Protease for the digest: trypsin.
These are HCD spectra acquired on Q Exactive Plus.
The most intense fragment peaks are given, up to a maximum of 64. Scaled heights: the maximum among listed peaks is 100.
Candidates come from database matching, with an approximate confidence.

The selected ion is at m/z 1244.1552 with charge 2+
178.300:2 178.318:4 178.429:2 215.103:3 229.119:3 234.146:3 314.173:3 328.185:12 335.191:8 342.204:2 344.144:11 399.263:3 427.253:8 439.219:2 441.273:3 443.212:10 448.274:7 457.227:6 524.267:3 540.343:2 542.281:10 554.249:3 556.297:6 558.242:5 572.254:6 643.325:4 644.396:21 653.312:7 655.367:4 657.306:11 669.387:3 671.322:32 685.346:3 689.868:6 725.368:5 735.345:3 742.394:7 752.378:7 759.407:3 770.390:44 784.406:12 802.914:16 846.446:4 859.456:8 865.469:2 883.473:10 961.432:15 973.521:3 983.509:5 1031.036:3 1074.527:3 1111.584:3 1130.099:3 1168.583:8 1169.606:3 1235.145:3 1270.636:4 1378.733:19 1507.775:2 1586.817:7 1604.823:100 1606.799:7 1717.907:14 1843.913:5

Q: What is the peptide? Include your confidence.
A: LDVVDEVIPEPLGGAHSDPVLTSK
Probability correct: 99%

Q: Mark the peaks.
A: 234.146 = y2 +SK, 335.191 = y3 +T, 448.274 = y4 +L, 644.396 = y6 +PV, 846.446 = y8 +SD, 983.509 = y9 +H, 1168.583 = y12 +GGA, 1378.733 = y14 +PL, 689.868 = y14 2+, 1507.775 = y15 +E, 1604.823 = y16 +P, 802.914 = y16 2+, 1717.907 = y17 +I, 859.456 = y17 2+, 973.521 = y19 2+ +EV, 1031.036 = y20 2+ +D, 1130.099 = y22 2+ +VV, 229.119 = b2 +LD, 328.185 = b3 +V, 427.253 = b4 +V, 542.281 = b5 +D, 671.322 = b6 +E, 770.390 = b7 +V, 883.473 = b8 +I, 1843.913 = b18, 742.394 = y7-NH3, 1586.817 = y16-H2O, 524.267 = b5-H2O, 653.312 = b6-H2O, 752.378 = b7-H2O, 865.469 = b8-H2O, 643.325 = a6, 1235.145 = parent-H2O 2+, 215.103 = DV internal, 314.173 = DVV internal, 342.204 = EVI internal, 344.144 = VDE internal, 443.212 = VVDE internal, 457.227 = DEVI internal

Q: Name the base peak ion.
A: The peak at m/z 1604.823 is assigned to y16, which represents the last 16 residues (PEPLGGAHSDPVLTSK), charge 1+.

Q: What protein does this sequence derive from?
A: acetyl-CoA carboxytransferase (AXG93_223s1210, A0A176W7B8), residues 469 to 492.